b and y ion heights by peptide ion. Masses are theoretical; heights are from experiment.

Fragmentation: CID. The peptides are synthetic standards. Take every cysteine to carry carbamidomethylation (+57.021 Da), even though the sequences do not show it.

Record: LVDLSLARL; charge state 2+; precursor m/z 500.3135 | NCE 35
- m/z:213.1598, int:26.0, label:b(2)
- m/z:288.2030, int:10.0, label:y(2)
- m/z:328.1867, int:19.0, label:b(3)
- m/z:359.2401, int:25.0, label:y(3)
- m/z:394.2372, int:2.0, label:y(7) 2+
- m/z:434.7662, int:96.0, label:b(8) 2+
- m/z:441.2708, int:18.0, label:b(4)
- m/z:443.7715, int:6.0, label:y(8) 2+
- m/z:472.3242, int:31.0, label:y(4)
- m/z:528.3028, int:12.0, label:b(5)
- m/z:559.3562, int:50.0, label:y(5)
- m/z:641.3868, int:12.0, label:b(6)
- m/z:672.4403, int:14.0, label:y(6)
- m/z:712.4240, int:8.0, label:b(7)
- m/z:787.4672, int:100.0, label:y(7)
- m/z:868.5251, int:18.0, label:b(8)
- m/z:886.5356, int:4.0, label:y(8)

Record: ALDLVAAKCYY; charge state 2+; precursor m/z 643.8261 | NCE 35
- m/z:182.0812, int:4.0, label:y(1)
- m/z:185.1284, int:1.0, label:b(2)
- m/z:300.1554, int:18.0, label:b(3)
- m/z:345.1445, int:20.0, label:y(2)
- m/z:413.2395, int:17.0, label:b(4)
- m/z:471.7575, int:11.0, label:b(9) 2+
- m/z:494.2520, int:15.0, label:y(8) 2+
- m/z:505.1751, int:17.0, label:y(3)
- m/z:512.3079, int:47.0, label:b(5)
- m/z:553.2892, int:34.0, label:b(10) 2+
- m/z:583.3450, int:31.0, label:b(6)
- m/z:608.3076, int:2.0, label:y(10) 2+
- m/z:633.2701, int:40.0, label:y(4)
- m/z:654.3821, int:21.0, label:b(7)
- m/z:704.3073, int:52.0, label:y(5)
- m/z:775.3444, int:100.0, label:y(6)
- m/z:782.4771, int:15.0, label:b(8)
- m/z:874.4128, int:29.0, label:y(7)
- m/z:942.5077, int:64.0, label:b(9)
- m/z:987.4968, int:4.0, label:y(8)
- m/z:1102.5238, int:8.0, label:y(9)
- m/z:1105.5710, int:94.0, label:b(10)

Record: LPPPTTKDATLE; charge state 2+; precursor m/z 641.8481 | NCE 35
- m/z:211.1441, int:7.0, label:b(2)
- m/z:308.1969, int:2.0, label:b(3)
- m/z:425.7371, int:1.0, label:b(8) 2+
- m/z:488.2533, int:2.0, label:y(9) 2+
- m/z:506.2973, int:1.0, label:b(5)
- m/z:536.7797, int:100.0, label:y(10) 2+
- m/z:548.2562, int:1.0, label:y(5)
- m/z:568.3215, int:10.0, label:b(11) 2+
- m/z:585.3060, int:68.0, label:y(11) 2+
- m/z:607.3450, int:2.0, label:b(6)
- m/z:676.3512, int:1.0, label:y(6)
- m/z:850.4669, int:1.0, label:b(8)
- m/z:878.4465, int:1.0, label:y(8)
- m/z:921.5040, int:2.0, label:b(9)
- m/z:975.4993, int:8.0, label:y(9)
- m/z:1072.5521, int:67.0, label:y(10)

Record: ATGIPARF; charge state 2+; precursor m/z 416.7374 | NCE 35
- m/z:166.0863, int:3.0, label:y(1)
- m/z:173.0921, int:5.0, label:b(2)
- m/z:230.1135, int:1.0, label:b(3)
- m/z:245.6423, int:2.0, label:y(4) 2+
- m/z:334.1979, int:1.0, label:b(7) 2+
- m/z:343.1976, int:50.0, label:b(4)
- m/z:381.2189, int:2.0, label:y(7) 2+
- m/z:490.2773, int:100.0, label:y(4)
- m/z:603.3613, int:1.0, label:y(5)
- m/z:660.3828, int:15.0, label:y(6)
- m/z:667.3886, int:2.0, label:b(7)

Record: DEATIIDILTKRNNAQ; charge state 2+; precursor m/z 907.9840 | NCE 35
- m/z:316.1139, int:8.0, label:b(3)
- m/z:417.1616, int:16.0, label:b(4)
- m/z:446.1994, int:2.0, label:y(4)
- m/z:472.7672, int:4.0, label:y(8) 2+
- m/z:529.3093, int:6.0, label:y(9) 2+
- m/z:530.2457, int:17.0, label:b(5)
- m/z:586.8228, int:4.0, label:y(10) 2+
- m/z:602.3005, int:59.0, label:y(5)
- m/z:607.3373, int:4.0, label:b(11) 2+
- m/z:643.3297, int:31.0, label:b(6)
- m/z:685.3879, int:9.0, label:b(12) 2+
- m/z:699.9068, int:22.0, label:y(12) 2+
- m/z:730.3954, int:43.0, label:y(6)
- m/z:742.4094, int:10.0, label:b(13) 2+
- m/z:750.4307, int:33.0, label:y(13) 2+
- m/z:758.3567, int:21.0, label:b(7)
- m/z:785.9492, int:61.0, label:y(14) 2+
- m/z:799.4308, int:19.0, label:b(14) 2+
- m/z:831.4431, int:92.0, label:y(7)
- m/z:834.9494, int:17.0, label:b(15) 2+
- m/z:850.4705, int:100.0, label:y(15) 2+
- m/z:871.4407, int:17.0, label:b(8)
- m/z:944.5272, int:70.0, label:y(8)
- m/z:984.5248, int:7.0, label:b(9)
- m/z:1057.6113, int:93.0, label:y(9)
- m/z:1085.5725, int:7.0, label:b(10)
- m/z:1172.6382, int:79.0, label:y(10)
- m/z:1285.7223, int:75.0, label:y(11)
- m/z:1369.7686, int:8.0, label:b(12)
- m/z:1398.8064, int:12.0, label:y(12)
- m/z:1483.8115, int:2.0, label:b(13)
- m/z:1499.8540, int:5.0, label:y(13)

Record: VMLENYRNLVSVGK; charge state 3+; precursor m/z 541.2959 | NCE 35
- m/z:231.1162, int:5.0, label:b(2)
- m/z:489.3031, int:2.0, label:y(5)
- m/z:518.3009, int:1.0, label:y(9) 2+
- m/z:567.2922, int:1.0, label:b(9) 2+
- m/z:575.3224, int:2.0, label:y(10) 2+
- m/z:639.8437, int:10.0, label:y(11) 2+
- m/z:696.3857, int:100.0, label:y(12) 2+
- m/z:761.9059, int:14.0, label:y(13) 2+

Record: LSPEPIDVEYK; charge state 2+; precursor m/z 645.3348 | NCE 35
- m/z:201.1234, int:1.9, label:b(2)
- m/z:310.1761, int:5.8, label:y(2)
- m/z:427.2187, int:5.8, label:b(4)
- m/z:432.2291, int:3.8, label:y(7) 2+
- m/z:545.2768, int:100.0, label:y(9) 2+
- m/z:588.7928, int:15.4, label:y(10) 2+
- m/z:863.4509, int:69.2, label:y(7)
- m/z:980.4935, int:1.9, label:b(9)
- m/z:992.4935, int:3.8, label:y(8)
- m/z:1089.5463, int:25.0, label:y(9)

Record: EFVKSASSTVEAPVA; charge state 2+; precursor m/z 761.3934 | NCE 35
- m/z:277.1183, int:2.0, label:b(2)
- m/z:286.1761, int:37.0, label:y(3)
- m/z:357.2133, int:16.0, label:y(4)
- m/z:376.1867, int:1.0, label:b(3)
- m/z:469.2349, int:2.0, label:b(9) 2+
- m/z:486.2558, int:8.0, label:y(5)
- m/z:504.2816, int:3.0, label:b(4)
- m/z:518.7691, int:2.0, label:b(10) 2+
- m/z:583.2904, int:8.0, label:b(11) 2+
- m/z:585.3243, int:7.0, label:y(6)
- m/z:591.3137, int:8.0, label:b(5)
- m/z:618.8090, int:12.0, label:b(12) 2+
- m/z:623.3379, int:5.0, label:y(13) 2+
- m/z:662.3508, int:12.0, label:b(6)
- m/z:667.3353, int:15.0, label:b(13) 2+
- m/z:686.3719, int:8.0, label:y(7)
- m/z:696.8721, int:2.0, label:y(14) 2+
- m/z:716.8696, int:93.0, label:b(14) 2+
- m/z:749.3828, int:10.0, label:b(7)
- m/z:773.4039, int:3.0, label:y(8)
- m/z:836.4149, int:7.0, label:b(8)
- m/z:860.4360, int:7.0, label:y(9)
- m/z:931.4731, int:2.0, label:y(10)
- m/z:937.4625, int:7.0, label:b(9)
- m/z:1018.5051, int:9.0, label:y(11)
- m/z:1036.5310, int:26.0, label:b(10)
- m/z:1146.6001, int:4.0, label:y(12)
- m/z:1165.5735, int:31.0, label:b(11)
- m/z:1236.6107, int:100.0, label:b(12)
- m/z:1245.6685, int:1.0, label:y(13)

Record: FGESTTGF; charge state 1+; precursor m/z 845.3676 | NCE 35
- m/z:324.1554, int:17.5, label:y(3)
- m/z:334.1397, int:50.0, label:b(3)
- m/z:421.1718, int:27.5, label:b(4)
- m/z:425.2031, int:40.0, label:y(4)
- m/z:512.2351, int:40.0, label:y(5)
- m/z:522.2195, int:65.0, label:b(5)
- m/z:623.2672, int:100.0, label:b(6)
- m/z:641.2777, int:32.5, label:y(6)
- m/z:680.2886, int:87.5, label:b(7)
- m/z:698.2991, int:35.0, label:y(7)

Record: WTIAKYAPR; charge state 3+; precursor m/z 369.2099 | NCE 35
- m/z:136.5895, int:8.0, label:y(2) 2+
- m/z:253.6397, int:30.0, label:y(4) 2+
- m/z:272.1717, int:44.0, label:y(2)
- m/z:288.1343, int:10.0, label:b(2)
- m/z:317.6872, int:14.0, label:y(5) 2+
- m/z:343.2088, int:18.0, label:y(3)
- m/z:353.2057, int:16.0, label:y(6) 2+
- m/z:409.7478, int:76.0, label:y(7) 2+
- m/z:417.7291, int:6.0, label:b(7) 2+
- m/z:460.2716, int:100.0, label:y(8) 2+
- m/z:472.2554, int:2.0, label:b(4)
- m/z:506.2722, int:24.0, label:y(4)
- m/z:600.3504, int:2.0, label:b(5)

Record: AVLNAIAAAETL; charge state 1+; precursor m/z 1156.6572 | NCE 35
- m/z:469.2769, int:4.0, label:b(5)
- m/z:575.3035, int:4.0, label:y(6)
- m/z:582.3610, int:5.0, label:b(6)
- m/z:653.3981, int:7.0, label:b(7)
- m/z:688.3876, int:3.0, label:y(7)
- m/z:724.4352, int:25.0, label:b(8)
- m/z:759.4247, int:1.0, label:y(8)
- m/z:795.4723, int:51.0, label:b(9)
- m/z:873.4677, int:7.0, label:y(9)
- m/z:924.5149, int:74.0, label:b(10)
- m/z:986.5517, int:5.0, label:y(10)
- m/z:1025.5626, int:100.0, label:b(11)
- m/z:1085.6201, int:9.0, label:y(11)